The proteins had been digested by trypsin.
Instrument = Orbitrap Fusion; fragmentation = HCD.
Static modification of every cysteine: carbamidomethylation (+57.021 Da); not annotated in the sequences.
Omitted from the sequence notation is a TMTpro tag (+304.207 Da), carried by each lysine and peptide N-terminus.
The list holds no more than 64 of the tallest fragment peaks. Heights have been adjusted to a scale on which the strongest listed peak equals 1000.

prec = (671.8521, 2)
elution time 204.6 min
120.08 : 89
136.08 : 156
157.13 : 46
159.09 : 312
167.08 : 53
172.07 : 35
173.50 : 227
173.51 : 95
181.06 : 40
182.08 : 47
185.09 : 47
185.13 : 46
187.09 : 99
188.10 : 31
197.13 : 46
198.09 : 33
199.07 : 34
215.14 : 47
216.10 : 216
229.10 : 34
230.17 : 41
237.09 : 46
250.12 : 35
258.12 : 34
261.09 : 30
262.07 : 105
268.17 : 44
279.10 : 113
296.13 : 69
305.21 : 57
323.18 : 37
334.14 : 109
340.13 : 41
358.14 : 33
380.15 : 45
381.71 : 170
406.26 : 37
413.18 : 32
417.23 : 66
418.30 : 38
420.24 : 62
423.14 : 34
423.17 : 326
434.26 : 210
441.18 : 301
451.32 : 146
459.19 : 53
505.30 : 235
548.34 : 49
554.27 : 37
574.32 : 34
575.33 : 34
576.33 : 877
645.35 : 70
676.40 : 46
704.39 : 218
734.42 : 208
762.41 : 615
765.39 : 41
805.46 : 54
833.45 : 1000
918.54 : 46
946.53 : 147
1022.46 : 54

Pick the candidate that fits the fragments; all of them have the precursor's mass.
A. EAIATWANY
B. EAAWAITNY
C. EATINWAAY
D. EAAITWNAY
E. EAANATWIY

Option B, EAAWAITNY.

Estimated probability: 0.99
Fragment assignments: b5 (833.45); b3 (576.33); b4 (762.41); immonium W (159.09); b2 (505.30); int. TN (216.10); b1 (434.26); a4 (734.42); immonium Y (136.08); b6 (946.53); y2-NH3 (279.10); y2 (296.13); tag ion (305.21); a5 (805.46); a3 (548.34); int. IT (215.14); y1 (182.08); int. IT-H2O (197.13); int. AI-CO (157.13); a6 (918.54); int. AI (185.13); y3-NH3 (380.15); a1 (406.26); int. AW (258.12); int. TN-H2O (198.09); int. TN-CO (188.10)